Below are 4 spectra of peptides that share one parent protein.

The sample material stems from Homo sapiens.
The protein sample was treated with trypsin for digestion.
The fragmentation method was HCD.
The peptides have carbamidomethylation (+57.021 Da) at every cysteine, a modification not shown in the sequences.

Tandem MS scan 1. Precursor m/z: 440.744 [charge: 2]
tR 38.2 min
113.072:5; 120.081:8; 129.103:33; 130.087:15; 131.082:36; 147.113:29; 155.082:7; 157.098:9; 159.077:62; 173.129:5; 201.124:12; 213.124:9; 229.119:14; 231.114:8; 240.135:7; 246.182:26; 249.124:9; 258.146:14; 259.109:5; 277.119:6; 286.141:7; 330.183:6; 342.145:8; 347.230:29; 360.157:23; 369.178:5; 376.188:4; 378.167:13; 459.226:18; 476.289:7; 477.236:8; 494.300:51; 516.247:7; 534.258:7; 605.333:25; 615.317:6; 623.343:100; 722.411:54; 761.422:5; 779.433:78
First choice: TGVQ[Deamidated]FTVK
Estimated probability: 0.98
Assignments:
113.072:5 = unassigned; 120.081:8 = imm. F; 129.103:33 = y1-H2O; 130.087:15 = y1-NH3; 131.082:36 = a2; 147.113:29 = y1; 155.082:7 = unassigned; 157.098:9 = GV internal; 159.077:62 = b2; 173.129:5 = TV-CO internal; 201.124:12 = TV internal; 213.124:9 = unassigned; 229.119:14 = VQ[Deamidated] internal; 231.114:8 = FT-H2O internal; 240.135:7 = b3-H2O; 246.182:26 = y2; 249.124:9 = FT internal; 258.146:14 = b3; 259.109:5 = unassigned; 277.119:6 = Q[Deamidated]F internal; 286.141:7 = GVQ[Deamidated] internal; 330.183:6 = unassigned; 342.145:8 = unassigned; 347.230:29 = y3; 360.157:23 = Q[Deamidated]FT-H2O internal; 369.178:5 = b4-H2O; 376.188:4 = VQ[Deamidated]F internal; 378.167:13 = Q[Deamidated]FT internal; 459.226:18 = unassigned; 476.289:7 = y4-H2O; 477.236:8 = VQ[Deamidated]FT internal; 494.300:51 = y4; 516.247:7 = b5-H2O; 534.258:7 = b5; 605.333:25 = y5-H2O; 615.317:6 = unassigned; 623.343:100 = y5; 722.411:54 = y6; 761.422:5 = y7-H2O; 779.433:78 = y7

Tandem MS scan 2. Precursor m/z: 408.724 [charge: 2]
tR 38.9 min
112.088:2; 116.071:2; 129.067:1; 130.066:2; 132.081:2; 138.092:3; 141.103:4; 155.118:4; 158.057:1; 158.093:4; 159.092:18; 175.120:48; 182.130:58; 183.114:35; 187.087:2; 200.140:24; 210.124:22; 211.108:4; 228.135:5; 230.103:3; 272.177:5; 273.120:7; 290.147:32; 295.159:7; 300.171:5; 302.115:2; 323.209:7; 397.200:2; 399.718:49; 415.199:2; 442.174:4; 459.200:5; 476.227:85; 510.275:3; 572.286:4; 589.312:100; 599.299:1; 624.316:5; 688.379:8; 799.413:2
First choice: QVLWDR
Estimated probability: 0.99
Assignments:
112.088:2 = imm. R-NH3; 116.071:2 = unassigned; 129.067:1 = unassigned; 130.066:2 = unassigned; 132.081:2 = unassigned; 138.092:3 = unassigned; 141.103:4 = unassigned; 155.118:4 = unassigned; 158.057:1 = unassigned; 158.093:4 = y1-NH3; 159.092:18 = imm. W; 175.120:48 = y1; 182.130:58 = unassigned; 183.114:35 = unassigned; 187.087:2 = unassigned; 200.140:24 = a2; 210.124:22 = b2-H2O; 211.108:4 = b2-NH3; 228.135:5 = b2; 230.103:3 = unassigned; 272.177:5 = LW-CO internal; 273.120:7 = y2-NH3; 290.147:32 = y2; 295.159:7 = y4++; 300.171:5 = LW internal; 302.115:2 = WD internal; 323.209:7 = b3-H2O; 397.200:2 = unassigned; 399.718:49 = precursor-H2O++; 415.199:2 = LWD internal; 442.174:4 = unassigned; 459.200:5 = y3-NH3; 476.227:85 = y3; 510.275:3 = b4-NH3; 572.286:4 = y4-NH3; 589.312:100 = y4; 599.299:1 = unassigned; 624.316:5 = b5-H2O; 688.379:8 = y5; 799.413:2 = unassigned

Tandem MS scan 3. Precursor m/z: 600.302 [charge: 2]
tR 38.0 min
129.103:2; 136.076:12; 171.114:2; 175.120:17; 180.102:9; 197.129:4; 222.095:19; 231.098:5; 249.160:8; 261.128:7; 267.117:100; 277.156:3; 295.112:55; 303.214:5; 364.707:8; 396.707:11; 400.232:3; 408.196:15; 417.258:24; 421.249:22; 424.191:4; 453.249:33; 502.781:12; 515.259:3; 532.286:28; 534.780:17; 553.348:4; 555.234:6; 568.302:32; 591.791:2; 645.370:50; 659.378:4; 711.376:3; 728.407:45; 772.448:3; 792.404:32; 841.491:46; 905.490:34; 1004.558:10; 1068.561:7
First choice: MYLM[Oxidation]LDNKR
Estimated probability: 0.99
Assignments:
129.103:2 = unassigned; 136.076:12 = imm. Y; 171.114:2 = unassigned; 175.120:17 = y1; 180.102:9 = unassigned; 197.129:4 = unassigned; 222.095:19 = unassigned; 231.098:5 = unassigned; 249.160:8 = YL-CO internal; 261.128:7 = LM[Oxidation] internal; 267.117:100 = a2; 277.156:3 = YL internal; 295.112:55 = b2; 303.214:5 = y2; 364.707:8 = y6-CH4SO++; 396.707:11 = y6++; 400.232:3 = y3-NH3; 408.196:15 = b3; 417.258:24 = y3; 421.249:22 = y7-CH4SO++; 424.191:4 = YLM[Oxidation] internal; 453.249:33 = y7++; 502.781:12 = y8-CH4SO++; 515.259:3 = y4-NH3; 532.286:28 = y4; 534.780:17 = y8++; 553.348:4 = unassigned; 555.234:6 = b4; 568.302:32 = precursor-CH4SO++; 591.791:2 = precursor-NH3++; 645.370:50 = y5; 659.378:4 = unassigned; 711.376:3 = unassigned; 728.407:45 = y6-CH4SO; 772.448:3 = unassigned; 792.404:32 = y6; 841.491:46 = y7-CH4SO; 905.490:34 = y7; 1004.558:10 = y8-CH4SO; 1068.561:7 = y8

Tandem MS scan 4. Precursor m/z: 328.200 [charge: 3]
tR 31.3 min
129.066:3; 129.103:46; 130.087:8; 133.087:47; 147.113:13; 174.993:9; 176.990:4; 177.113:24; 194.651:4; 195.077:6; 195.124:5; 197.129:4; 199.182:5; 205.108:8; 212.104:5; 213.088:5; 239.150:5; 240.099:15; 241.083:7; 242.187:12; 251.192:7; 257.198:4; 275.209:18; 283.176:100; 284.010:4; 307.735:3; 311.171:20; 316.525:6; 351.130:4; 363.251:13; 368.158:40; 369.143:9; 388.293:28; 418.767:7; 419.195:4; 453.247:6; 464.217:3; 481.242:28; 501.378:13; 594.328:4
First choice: [Gln->pyro-Glu]-QEQLLLKK
Estimated probability: 0.90
Assignments:
129.066:3 = unassigned; 129.103:46 = y1-H2O; 130.087:8 = y1-NH3; 133.087:47 = unassigned; 147.113:13 = y1; 174.993:9 = unassigned; 176.990:4 = unassigned; 177.113:24 = unassigned; 194.651:4 = y3++; 195.077:6 = unassigned; 195.124:5 = unassigned; 197.129:4 = unassigned; 199.182:5 = unassigned; 205.108:8 = unassigned; 212.104:5 = unassigned; 213.088:5 = a2; 239.150:5 = unassigned; 240.099:15 = unassigned; 241.083:7 = b2; 242.187:12 = unassigned; 251.192:7 = y4++; 257.198:4 = y2-H2O; 275.209:18 = y2; 283.176:100 = unassigned; 284.010:4 = unassigned; 307.735:3 = y5++; 311.171:20 = unassigned; 316.525:6 = unassigned; 351.130:4 = b3-H2O; 363.251:13 = y6-NH3++; 368.158:40 = unassigned; 369.143:9 = b3; 388.293:28 = y3; 418.767:7 = unassigned; 419.195:4 = unassigned; 453.247:6 = unassigned; 464.217:3 = b4-H2O; 481.242:28 = unassigned; 501.378:13 = y4; 594.328:4 = unassigned

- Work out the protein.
  Signal transducer and activator of transcription 1-alpha/beta (STAT1, P42224).

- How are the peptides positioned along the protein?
  QEQLLLKK (194-201), MYLMLDNKR (202-210), QVLWDR (299-304), TGVQFTVK (337-344).

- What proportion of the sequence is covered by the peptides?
  4%, that is 31 of 750 residues.